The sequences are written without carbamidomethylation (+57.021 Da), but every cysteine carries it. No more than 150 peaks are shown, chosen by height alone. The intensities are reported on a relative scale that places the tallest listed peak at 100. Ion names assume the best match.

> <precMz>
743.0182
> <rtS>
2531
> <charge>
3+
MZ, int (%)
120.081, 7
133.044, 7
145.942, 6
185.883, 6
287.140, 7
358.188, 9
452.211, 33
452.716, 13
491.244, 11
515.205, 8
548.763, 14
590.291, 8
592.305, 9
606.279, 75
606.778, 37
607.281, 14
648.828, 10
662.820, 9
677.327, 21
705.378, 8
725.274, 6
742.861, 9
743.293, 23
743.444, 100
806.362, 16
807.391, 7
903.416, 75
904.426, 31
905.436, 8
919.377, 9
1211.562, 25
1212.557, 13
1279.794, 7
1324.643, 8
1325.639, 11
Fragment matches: 590.291 -> y5; 677.327 -> y6; 806.362 -> y7; 903.416 -> y8; 452.211 -> y8^2+; 358.188 -> b3; 592.305 -> b5; 705.378 -> b6; 491.244 -> b8^2+; 548.763 -> b9^2+; 1211.562 -> b10; 606.279 -> b10^2+; 1324.643 -> b11; 662.820 -> b11^2+; 287.140 -> y2-NH3; 120.081 -> Imm-F; 452.716 -> y8^2+ 13C; 606.778 -> b10^2+ 13C; 607.281 -> b10^2+ 13C2; 904.426 -> y8 13C; 905.436 -> y8 13C2; 1212.557 -> b10 13C; 1325.639 -> b11 13C
Peptide candidates:
1) SNRPHLFEDDLPESANTER 99%
PTMs: none
Calculated monoisotopic mass: 2226.0301 Da
Error: +1.2 ppm
Backbone bonds with an ion: 10 of 18
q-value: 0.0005
Protein: DNA, SC166 (AO090166000031, Q2U9S9)
Protein's organism: Aspergillus oryzae
Termini: one end was not made by the enzyme
Residues the ladder does not order: S1-R3, P4-H5, F7-E8, A15-R19

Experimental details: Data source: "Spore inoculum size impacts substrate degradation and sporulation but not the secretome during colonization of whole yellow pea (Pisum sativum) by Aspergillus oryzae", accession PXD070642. Organisms in this study: Lathyrus oleraceus and Aspergillus oryzae RIB40. The study asks how spore inoculum size affects solid-state fermentation of whole yellow pea by Aspergillus oryzae, grown for 7 days. Aqueous extracts of colonized peas from different inoculum sizes were compared by secretome proteomics, alongside enzyme assays, colonization, biomass loss and sporulation. Sample details: material: aqueous extract of colonized pea; time: 7 days; medium: whole yellow pea (solid-state fermentation). Proteolytic enzyme: trypsin. For these measurements the instrument was Orbitrap Exploris 480.